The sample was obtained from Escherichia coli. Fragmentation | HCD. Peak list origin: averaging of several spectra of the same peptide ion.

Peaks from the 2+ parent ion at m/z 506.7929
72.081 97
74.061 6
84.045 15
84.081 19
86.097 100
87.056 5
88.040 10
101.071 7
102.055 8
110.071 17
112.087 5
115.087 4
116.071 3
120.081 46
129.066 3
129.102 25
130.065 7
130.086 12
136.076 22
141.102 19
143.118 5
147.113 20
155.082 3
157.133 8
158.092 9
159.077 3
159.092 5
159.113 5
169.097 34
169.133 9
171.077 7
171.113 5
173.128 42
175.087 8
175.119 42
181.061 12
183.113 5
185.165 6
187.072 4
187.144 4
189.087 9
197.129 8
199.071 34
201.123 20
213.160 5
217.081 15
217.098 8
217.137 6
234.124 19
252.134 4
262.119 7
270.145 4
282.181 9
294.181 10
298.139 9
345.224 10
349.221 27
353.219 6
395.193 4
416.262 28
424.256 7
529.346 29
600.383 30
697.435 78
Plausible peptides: {"ESVPAIAAVR": 0.99}
Modified residues: none
Elemental formula: C44H77N13O14
Bonds covered: 7 of 9
Source protein: 4-aminobutyrate aminotransferase PuuE (puuE, P50457)
Residues the ladder does not order: E1-S2, A8-V9
Peak assignments:
72.081,immonium V
84.045,immonium E-H2O
86.097,immonium L/I
102.055,a1+
112.087,immonium R-NH3
141.102,int PA-CO
143.118,int AV-CO
158.092,y1-NH3+
169.097,int PA
169.133,int VP-CO
171.113,int AV
175.119,y1+
189.087,a2+
197.129,int VP
199.071,b2-H2O+
217.081,b2+
282.181,int PAI
298.139,b3-H2O+
345.224,y3+
349.221,y7++
353.219,int PAIA
395.193,b4-H2O+
416.262,y4+
424.256,int PAIAA
529.346,y5+
600.383,y6+
697.435,y7+